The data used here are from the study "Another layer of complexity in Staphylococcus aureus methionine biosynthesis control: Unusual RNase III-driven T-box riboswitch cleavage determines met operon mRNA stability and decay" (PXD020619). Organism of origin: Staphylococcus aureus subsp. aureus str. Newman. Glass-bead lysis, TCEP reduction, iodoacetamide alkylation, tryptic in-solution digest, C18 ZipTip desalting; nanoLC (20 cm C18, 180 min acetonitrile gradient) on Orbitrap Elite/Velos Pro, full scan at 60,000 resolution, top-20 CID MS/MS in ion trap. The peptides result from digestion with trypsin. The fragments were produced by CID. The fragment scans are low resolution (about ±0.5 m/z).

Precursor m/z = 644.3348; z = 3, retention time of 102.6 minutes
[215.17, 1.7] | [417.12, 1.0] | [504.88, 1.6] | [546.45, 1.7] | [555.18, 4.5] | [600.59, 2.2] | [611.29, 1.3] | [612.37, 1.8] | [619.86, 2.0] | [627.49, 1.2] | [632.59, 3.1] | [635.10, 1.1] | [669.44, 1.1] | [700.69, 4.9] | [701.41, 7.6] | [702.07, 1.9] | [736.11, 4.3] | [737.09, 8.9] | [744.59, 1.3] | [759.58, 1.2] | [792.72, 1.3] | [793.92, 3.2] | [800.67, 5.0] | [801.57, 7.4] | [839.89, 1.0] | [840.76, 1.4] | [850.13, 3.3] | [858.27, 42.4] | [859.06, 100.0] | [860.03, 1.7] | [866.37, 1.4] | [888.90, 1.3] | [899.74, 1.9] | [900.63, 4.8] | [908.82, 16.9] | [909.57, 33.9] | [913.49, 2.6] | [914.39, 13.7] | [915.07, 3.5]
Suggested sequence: ITDEAYETFLK[+8.0142]NEIAR[+10.0083] (0.99)
Elemental formula: C73[13C]12H133N15[15N]6O29 | Error: +1.2 ppm | Matched intensity: 57% | Source protein: 5-methyltetrahydropteroyltriglutamate--homocysteine methyltransferase (metE, A6QE38) | Residues: 441-456 | Species: Staphylococcus aureus | Measured neutral mass: 1929.983 Da
Ions assigned:
y9^2+: 555.18
y11^2+: 701.41
y12^2+: 737.09
y13^2+: 801.57
y14-18^2+: 850.13
y14^2+: 859.06
y15-18^2+: 900.63
y15^2+: 909.57